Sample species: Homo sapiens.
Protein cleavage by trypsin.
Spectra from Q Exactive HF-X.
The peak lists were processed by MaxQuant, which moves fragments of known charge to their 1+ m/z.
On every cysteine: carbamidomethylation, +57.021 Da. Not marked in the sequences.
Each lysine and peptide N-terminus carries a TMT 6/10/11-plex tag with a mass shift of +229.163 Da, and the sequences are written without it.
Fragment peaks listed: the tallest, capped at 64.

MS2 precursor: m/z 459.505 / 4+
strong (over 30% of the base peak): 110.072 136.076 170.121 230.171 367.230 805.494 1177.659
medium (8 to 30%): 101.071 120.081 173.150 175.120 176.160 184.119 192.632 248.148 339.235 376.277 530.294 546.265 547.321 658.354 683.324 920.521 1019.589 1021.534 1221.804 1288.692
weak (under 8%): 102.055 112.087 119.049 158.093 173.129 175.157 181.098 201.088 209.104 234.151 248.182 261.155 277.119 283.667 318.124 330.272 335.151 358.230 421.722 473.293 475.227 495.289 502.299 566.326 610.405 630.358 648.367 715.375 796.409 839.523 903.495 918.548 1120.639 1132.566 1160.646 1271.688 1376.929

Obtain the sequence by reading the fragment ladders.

The neutral mass calculated from the precursor m/z 459.505 and charge 4+ is 1833.991 Da.

y ladder, starting at 19.018 for water plus a proton, read from the C-terminus:
y1 175.120: +156.102 = R
y2 335.151: +160.031 = C(+57.02)
y4 805.494: +470.343 = a gap, perhaps K(+229.16) + L/I
y5 920.521: +115.027 = D
y6 1019.589: +99.068 = V
y7 1120.639: +101.050 = T
y8 1177.659: +57.020 = G
Delta (MH+ - last y): 657.34 = a gap (residues unknown)

From the N-terminus, the b series, with one proton (1.007) as its origin:
b1 367.230: +366.223 = H with the terminal +229.16
b2 530.294: +163.064 = Y
b3 658.354: +128.060 = Q
b4 715.375: +57.021 = G

Reading, N- to C-terminus: HYQGTVD[470.343]CR (unresolved stretches are given as masses).

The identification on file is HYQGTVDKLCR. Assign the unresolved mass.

The gap of 470.343 is K(+229.16)L, calculated 470.342.
Its calculated mass is 1833.993 Da, and the precursor gives 1833.991.

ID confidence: almost certain
Fragment ions: y1 at 175.120, y2 at 335.151, y4 at 805.494, y5 at 920.521, y6 at 1019.589, y7 at 1120.639, y8 at 1177.659, b1 at 367.230, b1^2+ at 184.119, b2 at 530.294, b3 at 658.354, b4 at 715.375, y1-NH3 at 158.093, y2-NH3 at 318.124, y5-NH3 at 903.495, y9-NH3 at 1288.692, a1 at 339.235, a2 at 502.299, a3 at 630.358, int(DK) at 473.293, imm(Q) at 101.071, imm(H) at 110.072, imm(R-NH3) at 112.087, imm(Y) at 136.076, cleaved tag at 230.171